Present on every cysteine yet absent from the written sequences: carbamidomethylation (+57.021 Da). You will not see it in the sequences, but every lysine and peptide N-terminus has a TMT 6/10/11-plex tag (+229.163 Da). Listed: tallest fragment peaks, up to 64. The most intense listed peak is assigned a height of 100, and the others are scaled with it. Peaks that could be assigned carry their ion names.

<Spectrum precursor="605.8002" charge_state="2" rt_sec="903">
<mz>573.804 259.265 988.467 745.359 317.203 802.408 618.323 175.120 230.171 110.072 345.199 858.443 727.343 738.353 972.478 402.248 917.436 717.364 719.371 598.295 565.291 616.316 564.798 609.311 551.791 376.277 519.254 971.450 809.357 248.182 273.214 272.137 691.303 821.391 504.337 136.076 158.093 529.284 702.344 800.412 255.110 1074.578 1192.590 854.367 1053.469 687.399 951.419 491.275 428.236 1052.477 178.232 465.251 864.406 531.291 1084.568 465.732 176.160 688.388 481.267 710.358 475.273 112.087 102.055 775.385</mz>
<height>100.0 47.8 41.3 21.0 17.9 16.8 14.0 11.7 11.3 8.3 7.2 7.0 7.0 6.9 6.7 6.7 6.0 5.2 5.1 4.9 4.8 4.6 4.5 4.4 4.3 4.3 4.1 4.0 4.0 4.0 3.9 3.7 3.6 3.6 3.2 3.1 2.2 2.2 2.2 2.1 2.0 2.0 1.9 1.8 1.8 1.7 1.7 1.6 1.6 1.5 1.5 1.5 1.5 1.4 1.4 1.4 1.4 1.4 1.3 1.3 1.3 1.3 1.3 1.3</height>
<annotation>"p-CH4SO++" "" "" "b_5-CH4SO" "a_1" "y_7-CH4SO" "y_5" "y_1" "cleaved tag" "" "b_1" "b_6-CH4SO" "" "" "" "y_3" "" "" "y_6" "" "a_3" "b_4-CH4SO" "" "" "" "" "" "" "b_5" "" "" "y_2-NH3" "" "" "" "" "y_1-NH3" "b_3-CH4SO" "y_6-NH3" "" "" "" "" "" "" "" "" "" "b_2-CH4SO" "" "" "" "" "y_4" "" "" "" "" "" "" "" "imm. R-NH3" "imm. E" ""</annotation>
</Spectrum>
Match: DM(ox)TSELNR
Reliability: 99%
PTMs: oxidation on M2 | Monoisotopic mass: 1209.5862 Da | Explained intensity: 54% | Cleavages seen: 6 of 7 | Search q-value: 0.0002 | From protein: Uncharacterized protein YcgL (ycgL, P94389) | Organism: Bacillus subtilis | Order taken from the database: L6-N7

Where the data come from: The sample comes from Bacillus subtilis PY79. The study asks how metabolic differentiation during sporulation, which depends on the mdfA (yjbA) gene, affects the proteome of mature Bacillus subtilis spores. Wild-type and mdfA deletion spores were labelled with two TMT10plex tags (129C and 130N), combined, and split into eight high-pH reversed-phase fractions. Sample details: strain: PY79; material: mature spores; extract: high pH reversed-phase peptide fraction; fraction: 1. The digest was prepared with trypsin. MS used: Orbitrap Fusion.